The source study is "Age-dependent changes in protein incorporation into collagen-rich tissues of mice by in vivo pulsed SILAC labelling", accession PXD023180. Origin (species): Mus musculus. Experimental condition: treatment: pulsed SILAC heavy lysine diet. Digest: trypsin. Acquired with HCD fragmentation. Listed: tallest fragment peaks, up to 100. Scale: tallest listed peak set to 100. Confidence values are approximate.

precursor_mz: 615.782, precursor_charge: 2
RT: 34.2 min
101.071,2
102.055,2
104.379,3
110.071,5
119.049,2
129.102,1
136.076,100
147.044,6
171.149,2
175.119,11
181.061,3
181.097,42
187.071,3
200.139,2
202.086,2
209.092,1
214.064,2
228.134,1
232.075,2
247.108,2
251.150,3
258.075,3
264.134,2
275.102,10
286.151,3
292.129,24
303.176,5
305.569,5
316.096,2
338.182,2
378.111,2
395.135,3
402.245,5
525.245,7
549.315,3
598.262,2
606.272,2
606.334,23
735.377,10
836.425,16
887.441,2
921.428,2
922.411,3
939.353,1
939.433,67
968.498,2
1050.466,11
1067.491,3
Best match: YQCTEGFVQR (99%)
Modifications: none | Formula: C53H79N15O17S | Theoretical neutral mass: 1229.5499 Da | Share of listed intensity explained: 77% | Protein match: Aggrecan core protein (Acan, Q61282) | Taxon: Mus musculus | Neutral mass: 1229.549 Da
Fragment matches:
  175.119 y1
  303.176 y2
  402.245 y3
  549.315 y4
  606.334 y5
  735.377 y6
  836.425 y7
  939.433 y8
  1067.491 y9
  292.129 b2
  395.135 b3
  286.151 y2-NH3
  921.428 y8-H2O
  922.411 y8-NH3
  1050.466 y9-NH3
  525.245 y9-H2O++
  275.102 b2-NH3
  378.111 b3-NH3
  264.134 a2
  187.071 int. EG
  200.139 int. VQ-CO
  228.134 int. VQ
  232.075 int. QC
  101.071 Imm-Q
  102.055 Imm-E
  136.076 Imm-Y